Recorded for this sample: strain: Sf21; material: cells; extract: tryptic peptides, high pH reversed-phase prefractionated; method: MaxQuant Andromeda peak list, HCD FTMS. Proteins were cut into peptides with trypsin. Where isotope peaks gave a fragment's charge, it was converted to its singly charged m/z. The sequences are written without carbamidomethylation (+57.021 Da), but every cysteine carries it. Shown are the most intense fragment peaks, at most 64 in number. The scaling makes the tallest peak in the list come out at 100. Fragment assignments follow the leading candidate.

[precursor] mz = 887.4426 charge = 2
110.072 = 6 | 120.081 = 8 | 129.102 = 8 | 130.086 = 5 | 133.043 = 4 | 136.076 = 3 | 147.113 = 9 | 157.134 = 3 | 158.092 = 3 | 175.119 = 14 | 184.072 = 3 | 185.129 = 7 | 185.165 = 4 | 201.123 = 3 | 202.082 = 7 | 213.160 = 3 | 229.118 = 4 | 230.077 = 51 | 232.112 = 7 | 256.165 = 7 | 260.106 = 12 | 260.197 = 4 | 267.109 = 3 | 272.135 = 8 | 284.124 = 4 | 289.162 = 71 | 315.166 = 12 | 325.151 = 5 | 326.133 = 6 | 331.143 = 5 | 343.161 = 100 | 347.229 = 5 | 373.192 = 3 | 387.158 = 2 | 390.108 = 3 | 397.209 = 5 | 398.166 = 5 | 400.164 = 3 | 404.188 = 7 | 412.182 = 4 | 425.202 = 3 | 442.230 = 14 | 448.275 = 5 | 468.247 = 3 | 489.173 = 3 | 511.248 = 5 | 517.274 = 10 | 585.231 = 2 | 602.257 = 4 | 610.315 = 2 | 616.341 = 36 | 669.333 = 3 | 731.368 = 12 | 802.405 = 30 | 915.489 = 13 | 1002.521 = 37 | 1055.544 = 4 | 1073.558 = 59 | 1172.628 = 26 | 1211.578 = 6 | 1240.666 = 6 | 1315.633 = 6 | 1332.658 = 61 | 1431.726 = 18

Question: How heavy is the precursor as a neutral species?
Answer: A neutral mass of 1772.871 Da follows from (m/z − 1.00728) × 2.

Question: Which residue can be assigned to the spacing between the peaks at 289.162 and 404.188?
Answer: Gap of 115.026 observed, consistent with residue mass 115.027 for aspartate (D).

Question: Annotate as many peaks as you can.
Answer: {"Imm-C(cam)": 133.043, "internal IA-CO": 157.134, "y1-NH3": 158.092, "y1": 175.119, "internal IA": 185.129, "internal LV-CO": 185.165, "internal SI": 201.123, "a2": 202.082, "internal LV": 213.160, "internal DL": 229.118, "b2": 230.077, "internal VC-CO": 232.112, "internal VC": 260.106, "y2-NH3": 272.135, "y2": 289.162, "a3": 315.166, "b3-H2O": 325.151, "b3-NH3": 326.133, "internal CVA": 331.143, "b3": 343.161, "internal LVC": 373.192, "y3-NH3": 387.158, "y3": 404.188, "b4-NH3": 425.202, "b4": 442.230, "y4": 517.274, "b5-NH3": 585.231, "b5": 602.257, "y5": 616.341, "y6": 731.368, "y7": 802.405, "y8": 915.489, "y9": 1002.521, "y10-H2O": 1055.544, "y10": 1073.558, "y11": 1172.628, "y12-NH3": 1315.633, "y12": 1332.658, "y13": 1431.726}

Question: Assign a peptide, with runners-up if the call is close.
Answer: NDLVCVASIADVLDNR
P(correct): 99%

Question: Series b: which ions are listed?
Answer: b2, b3, b4 and b5.

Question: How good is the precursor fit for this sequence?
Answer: Expected m/z 887.4436; deviation -1.2 ppm.

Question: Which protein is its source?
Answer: Uncharacterized protein LOC118266857 isoform X1 (LOC118266857, A0A9R0D0P5, Spodoptera frugiperda), residues 1033 to 1048 (shared; other genes: 1).